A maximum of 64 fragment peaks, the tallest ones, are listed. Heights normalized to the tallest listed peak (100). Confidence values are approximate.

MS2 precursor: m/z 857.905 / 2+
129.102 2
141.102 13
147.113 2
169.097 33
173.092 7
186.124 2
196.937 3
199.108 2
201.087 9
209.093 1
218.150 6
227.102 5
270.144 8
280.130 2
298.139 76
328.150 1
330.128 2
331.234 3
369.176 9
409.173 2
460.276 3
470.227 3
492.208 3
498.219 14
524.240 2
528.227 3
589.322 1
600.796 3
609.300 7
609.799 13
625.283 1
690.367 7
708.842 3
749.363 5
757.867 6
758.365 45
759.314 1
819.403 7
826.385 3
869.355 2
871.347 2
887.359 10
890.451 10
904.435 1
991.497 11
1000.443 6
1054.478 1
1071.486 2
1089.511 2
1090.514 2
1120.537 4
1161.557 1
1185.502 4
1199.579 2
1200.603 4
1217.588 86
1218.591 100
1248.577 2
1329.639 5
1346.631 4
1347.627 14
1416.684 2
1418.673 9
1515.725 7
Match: AEPAEPETAETEEIAK [99%]
Intensity explained: 73%
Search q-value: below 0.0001
Peptide ends: one end was not made by the enzyme
Residues whose order the peaks leave open: A1-E2
Fragment annotation:
129.102 2 y1-H2O
141.102 13 internal PA-CO
147.113 2 y1
169.097 33 internal PA
173.092 7 a2
186.124 2 ?
196.937 3 ?
199.108 2 internal EP-CO
201.087 9 b2
209.093 1 internal EP-H2O
218.150 6 y2
227.102 5 internal EP
270.144 8 a3
280.130 2 b3-H2O
298.139 76 b3
328.150 1 internal PET
330.128 2 ?
331.234 3 y3
369.176 9 b4
409.173 2 ?
460.276 3 y4
470.227 3 a5
492.208 3 ?
498.219 14 b5
524.240 2 ?
528.227 3 internal PETAE
589.322 1 y5
600.796 3 ?
609.300 7 y11++
609.799 13 ?
625.283 1 internal PAEPET
690.367 7 y6
708.842 3 ?
749.363 5 ?
757.867 6 y14++
758.365 45 ?
759.314 1 ?
819.403 7 y7
826.385 3 ?
869.355 2 ?
871.347 2 ?
887.359 10 ?
890.451 10 y8
904.435 1 ?
991.497 11 y9
1000.443 6 ?
1054.478 1 ?
1071.486 2 ?
1089.511 2 ?
1090.514 2 ?
1120.537 4 y10
1161.557 1 ?
1185.502 4 ?
1199.579 2 y11-H2O
1200.603 4 ?
1217.588 86 y11
1218.591 100 y11 isotope
1248.577 2 ?
1329.639 5 ?
1346.631 4 y12
1347.627 14 ?
1416.684 2 ?
1418.673 9 ?
1515.725 7 ?

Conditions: This one is from Sordaria macrospora. The sample: strain: R19027 (wild type); genotype: wild type; genome: PRJNA391581; material: mycelium; time: 7 days; medium: BMM liquid medium; method: trypsin digestion, pH 8. Proteolysis: trypsin.